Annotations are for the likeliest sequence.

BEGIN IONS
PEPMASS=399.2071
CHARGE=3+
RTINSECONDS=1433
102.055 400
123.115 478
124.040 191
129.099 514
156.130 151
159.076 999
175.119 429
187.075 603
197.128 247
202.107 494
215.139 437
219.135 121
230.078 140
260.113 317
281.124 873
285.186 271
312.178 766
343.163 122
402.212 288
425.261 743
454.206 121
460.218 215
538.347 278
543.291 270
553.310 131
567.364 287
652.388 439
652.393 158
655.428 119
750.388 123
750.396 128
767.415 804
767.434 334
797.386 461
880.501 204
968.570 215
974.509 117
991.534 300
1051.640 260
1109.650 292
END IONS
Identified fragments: imm E at 102.055 | a2 at 159.076 | y1 at 175.119 | y2 at 312.178 | internal-LDN at 343.163 | y3 at 425.261 | y4 at 538.347 | y5 at 652.388 | y6-NH3 at 750.388 | y6 at 767.415 | y7 at 880.501 | y8-H2O at 991.534
Match: GEELDNLIHR, 0.99
Modified residues: none
Elemental formula: C50H82N16O18
Precursor error: +0.1 ppm
Precursor neutral mass: 1194.599 Da
Order not fixed by the main ion series: G1-E3

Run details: Protease: trypsin.